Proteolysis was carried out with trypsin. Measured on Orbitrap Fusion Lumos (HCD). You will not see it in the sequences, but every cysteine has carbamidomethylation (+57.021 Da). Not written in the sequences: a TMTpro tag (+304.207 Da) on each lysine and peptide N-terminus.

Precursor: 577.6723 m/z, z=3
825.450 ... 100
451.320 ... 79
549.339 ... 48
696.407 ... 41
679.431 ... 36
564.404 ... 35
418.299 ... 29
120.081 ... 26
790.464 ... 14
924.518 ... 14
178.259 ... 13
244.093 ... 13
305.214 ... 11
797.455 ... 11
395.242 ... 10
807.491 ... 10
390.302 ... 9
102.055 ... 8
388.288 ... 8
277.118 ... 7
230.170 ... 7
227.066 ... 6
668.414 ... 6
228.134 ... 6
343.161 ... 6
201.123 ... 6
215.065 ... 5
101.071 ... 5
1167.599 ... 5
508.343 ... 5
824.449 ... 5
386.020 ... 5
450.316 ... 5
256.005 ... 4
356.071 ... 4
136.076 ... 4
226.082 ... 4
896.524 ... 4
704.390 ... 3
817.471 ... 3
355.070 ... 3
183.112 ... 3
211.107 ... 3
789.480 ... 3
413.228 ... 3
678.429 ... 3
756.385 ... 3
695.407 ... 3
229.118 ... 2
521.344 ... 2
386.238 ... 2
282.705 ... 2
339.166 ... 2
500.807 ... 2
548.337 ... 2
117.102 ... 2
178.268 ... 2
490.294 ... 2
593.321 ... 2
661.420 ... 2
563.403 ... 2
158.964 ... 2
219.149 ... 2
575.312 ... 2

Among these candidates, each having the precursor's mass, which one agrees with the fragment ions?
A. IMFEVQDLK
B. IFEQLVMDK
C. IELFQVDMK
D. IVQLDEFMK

The answer is A.

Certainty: secure, 99%
Peak labels: 101.07 immonium Q | 102.06 immonium E | 120.08 immonium F | 201.12 int(EV-CO) | 211.11 int(EV-H2O) | 228.13 int(VQ) | 229.12 int(EV) | 244.09 int(QD) | 277.12 int(FE) | 282.71 y2++ | 305.21 cleaved tag | 343.16 int(VQD) | 390.30 a1 | 395.24 y4-H2O++ | 418.30 b1 | 451.32 y1 | 521.34 a2 | 549.34 b2 | 564.40 y2 | 661.42 y3-H2O | 668.41 a3 | 679.43 y3 | 696.41 b3 | 789.48 y4-H2O | 790.46 y4-NH3 | 797.46 a4 | 807.49 y4 | 825.45 b4 | 896.52 a5 | 924.52 b5 | 1167.60 b7